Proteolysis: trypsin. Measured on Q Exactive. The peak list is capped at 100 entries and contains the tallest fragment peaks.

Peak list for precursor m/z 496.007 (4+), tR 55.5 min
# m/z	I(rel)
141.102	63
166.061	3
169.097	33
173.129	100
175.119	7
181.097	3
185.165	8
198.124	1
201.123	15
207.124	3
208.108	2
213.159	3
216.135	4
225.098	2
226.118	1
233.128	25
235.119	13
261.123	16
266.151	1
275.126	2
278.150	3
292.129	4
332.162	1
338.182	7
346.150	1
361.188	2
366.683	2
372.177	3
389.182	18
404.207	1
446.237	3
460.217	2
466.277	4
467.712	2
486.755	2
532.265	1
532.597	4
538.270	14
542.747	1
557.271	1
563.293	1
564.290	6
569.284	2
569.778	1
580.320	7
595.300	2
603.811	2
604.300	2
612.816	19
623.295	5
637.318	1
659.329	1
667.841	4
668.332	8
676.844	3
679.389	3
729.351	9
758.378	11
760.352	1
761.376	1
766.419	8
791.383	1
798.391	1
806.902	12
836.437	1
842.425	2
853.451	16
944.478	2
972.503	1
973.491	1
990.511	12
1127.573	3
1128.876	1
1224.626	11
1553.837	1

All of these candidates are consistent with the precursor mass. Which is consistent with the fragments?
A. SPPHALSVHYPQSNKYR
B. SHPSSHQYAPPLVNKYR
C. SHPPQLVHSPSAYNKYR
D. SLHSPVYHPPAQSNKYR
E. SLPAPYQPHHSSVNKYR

E - SLPAPYQPHHSSVNKYR. b and y ions matched in the spectrum: 5 for A, 7 for B, 6 for C, 6 for D and 18 for E.

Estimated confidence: 99%
Assigned peaks: internal PA-CO at 141.10, internal PA at 169.10, a2 at 173.13, y1 at 175.12, internal QP-CO at 198.12, b2 at 201.12, internal PH-CO at 207.12, internal HS at 225.10, internal QP at 226.12, internal PY-CO at 233.13, internal PH at 235.12, internal PY at 261.12, internal PAP at 266.15, internal HH at 275.13, internal YQ at 292.13, internal APY at 332.16, y2 at 338.18, internal PHH at 372.18, internal PYQ at 389.18, internal APYQ at 460.22, y3 at 466.28, y8-H2O^2 at 486.76, y13^3 at 538.27, internal PAPYQ at 557.27, y4-NH3 at 563.29, y9^2 at 564.29, y4 at 580.32, y10-H2O^2 at 603.81, y10-NH3^2 at 604.30, y10^2 at 612.82, internal PYQPH at 623.30, y11-H2O^2 at 667.84, y11-NH3^2 at 668.33, y11^2 at 676.84, y5 at 679.39, b14^2 at 758.38, internal PYQPHH at 760.35, y6 at 766.42, y13-NH3^2 at 798.39, y13^2 at 806.90, b8-H2O at 836.44, y14^2 at 842.43, y7 at 853.45, y8-H2O at 972.50, b9-H2O at 973.49, y8 at 990.51, y9 at 1127.57, y10 at 1224.63